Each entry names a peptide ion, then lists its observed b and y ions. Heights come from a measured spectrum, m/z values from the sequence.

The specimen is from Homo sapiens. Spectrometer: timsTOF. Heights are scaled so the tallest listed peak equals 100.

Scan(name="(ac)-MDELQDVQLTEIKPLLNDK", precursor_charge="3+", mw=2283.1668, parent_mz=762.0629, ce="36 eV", masses=[350.205, 470.795, 489.267, 585.840, 699.404, 827.499, 877.488, 898.461, 940.583, 1069.538], heights=[100, 12, 38, 70, 33, 30, 49, 61, 47, 69], annotation=["y6^2", "y8^2", "y4", "y10^2", "y6", "y7", "y15^2", "b15^2", "y8", "b18^2"])

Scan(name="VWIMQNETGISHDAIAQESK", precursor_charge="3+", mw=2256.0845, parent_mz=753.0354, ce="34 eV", masses=[286.155, 399.239, 499.749, 530.280, 543.265, 562.283, 628.318, 658.338, 675.367, 678.841, 743.363, 800.384, 861.431, 864.413, 929.934, 986.476, 998.490], heights=[94, 44, 16, 55, 44, 47, 42, 46, 55, 51, 37, 34, 37, 44, 100, 37, 47], annotation=["b2", "b3", "y9^2", "b4", "y10^2", "y5", "y12^2", "b5", "y6", "y13^2", "y14^2", "y15^2", "y8", "y16^2", "y17^2", "y18^2", "y9"])

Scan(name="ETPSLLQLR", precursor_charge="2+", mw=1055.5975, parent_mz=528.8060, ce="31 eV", masses=[231.098, 328.150, 416.262, 528.266, 529.346, 642.430, 729.462, 826.515], heights=[52, 75, 48, 78, 68, 86, 100, 56], annotation=["b2", "b3", "y3", "b5", "y4", "y5", "y6", "y7"])